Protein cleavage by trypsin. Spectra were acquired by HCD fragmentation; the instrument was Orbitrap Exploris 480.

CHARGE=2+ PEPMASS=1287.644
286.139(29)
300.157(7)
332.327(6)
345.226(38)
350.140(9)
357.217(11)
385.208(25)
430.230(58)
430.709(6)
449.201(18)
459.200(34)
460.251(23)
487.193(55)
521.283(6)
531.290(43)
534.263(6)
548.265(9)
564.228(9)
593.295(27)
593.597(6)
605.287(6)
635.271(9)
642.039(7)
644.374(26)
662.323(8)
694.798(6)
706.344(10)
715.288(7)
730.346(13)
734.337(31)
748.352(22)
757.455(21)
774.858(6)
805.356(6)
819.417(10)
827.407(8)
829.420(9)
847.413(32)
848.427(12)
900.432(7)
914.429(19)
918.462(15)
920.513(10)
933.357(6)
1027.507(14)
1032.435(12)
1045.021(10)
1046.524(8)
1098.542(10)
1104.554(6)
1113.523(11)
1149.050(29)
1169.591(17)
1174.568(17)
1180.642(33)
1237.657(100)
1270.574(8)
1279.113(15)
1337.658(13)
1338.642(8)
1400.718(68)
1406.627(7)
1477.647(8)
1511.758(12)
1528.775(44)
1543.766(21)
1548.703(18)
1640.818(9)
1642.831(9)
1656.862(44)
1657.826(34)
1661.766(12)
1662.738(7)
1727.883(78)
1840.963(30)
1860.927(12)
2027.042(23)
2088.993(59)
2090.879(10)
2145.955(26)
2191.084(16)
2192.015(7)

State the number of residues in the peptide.
It has 23 residues.

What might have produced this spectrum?
#1 AVDVYGEIAQQYGPYYLIADIGR (99%)

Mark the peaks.
ion	m/z
y3	345.226
y4	460.251
y5	531.290
y6	644.374
y7	757.455
y8	920.513
y10	1180.642
y11	1237.657
y12	1400.718
y13	1528.775
y14	1656.862
y15	1727.883
y16	1840.963
y18	2027.042
b3	286.139
b4	385.208
b5	548.265
b6	605.287
b7	734.337
b8	847.413
b9	918.462
b10	1046.524
b11	1174.568
b12	1337.658
y13-NH3	1511.758
b8-H2O	829.420
b9-H2O	900.432
a4	357.217
a7	706.344
precursor-NH3^2	1279.113
internal-GEI	300.157
internal-VYGE	449.201
Probably mixed in: YDAHPMSMVSSTVAALSSFYPDAK, 2+, precursor 1288.09. Ions: y4 430.230, b4 487.193, y5 593.295, b6 715.288, y8 914.429, b8 933.357, y9 1027.507, b9 1032.435, y10 1098.542, y11 1169.591, b14 1477.647, y15 1543.766, y16 1642.831, b16 1661.766, y20 2088.993, b20 2145.955